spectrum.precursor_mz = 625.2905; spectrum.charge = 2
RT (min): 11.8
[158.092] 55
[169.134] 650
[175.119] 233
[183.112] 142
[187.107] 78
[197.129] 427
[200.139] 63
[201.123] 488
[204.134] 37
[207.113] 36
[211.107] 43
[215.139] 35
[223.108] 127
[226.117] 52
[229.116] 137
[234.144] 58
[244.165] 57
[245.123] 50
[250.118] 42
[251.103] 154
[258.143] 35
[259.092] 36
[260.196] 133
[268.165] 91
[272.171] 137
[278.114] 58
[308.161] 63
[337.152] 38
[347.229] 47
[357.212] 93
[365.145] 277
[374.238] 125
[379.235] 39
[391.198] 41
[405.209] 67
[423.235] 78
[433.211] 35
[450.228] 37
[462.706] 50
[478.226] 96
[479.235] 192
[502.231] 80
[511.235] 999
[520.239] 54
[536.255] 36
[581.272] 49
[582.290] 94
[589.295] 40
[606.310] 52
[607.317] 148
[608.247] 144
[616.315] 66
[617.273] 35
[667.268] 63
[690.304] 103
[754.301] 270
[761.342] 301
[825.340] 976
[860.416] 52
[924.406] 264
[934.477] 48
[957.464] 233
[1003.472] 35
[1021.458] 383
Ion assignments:
204.13 → y2
405.21 → y4
520.24 → y5
667.27 → y6
754.30 → y7
825.34 → y8
924.41 → y9
462.71 → y9^2
1021.46 → y10
511.24 → y10^2
229.12 → b2
187.11 → y2-17
690.30 → y7-64
761.34 → y8-64
957.46 → y10-64
479.24 → y10-64^2
211.11 → b2-18
308.16 → b3-18
201.12 → a2
169.13 → VP-28 internal
197.13 → VP internal
258.14 → VAS internal
268.17 → PVA internal
502.23 → PVASM(ox) internal
Peptide: EVPVASM(ox)DNSGK
Chance of being right: 99%
Elemental formula: C50H84N14O21S
Explained intensity: 66%
Cleavages seen: 8 of 11
Residues whose order the peaks leave open: E1-V2, N9-S10, G11-K12

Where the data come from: The sample is from Nicotiana benthamiana. Conditions of this sample: material: leaf; treatment: biotin labelling; time: 2 h; extract: streptavidin enrichment of biotinylated proteins. Proteolysis was carried out with trypsin. Fragmentation was carried out by HCD, with Q Exactive as the instrument.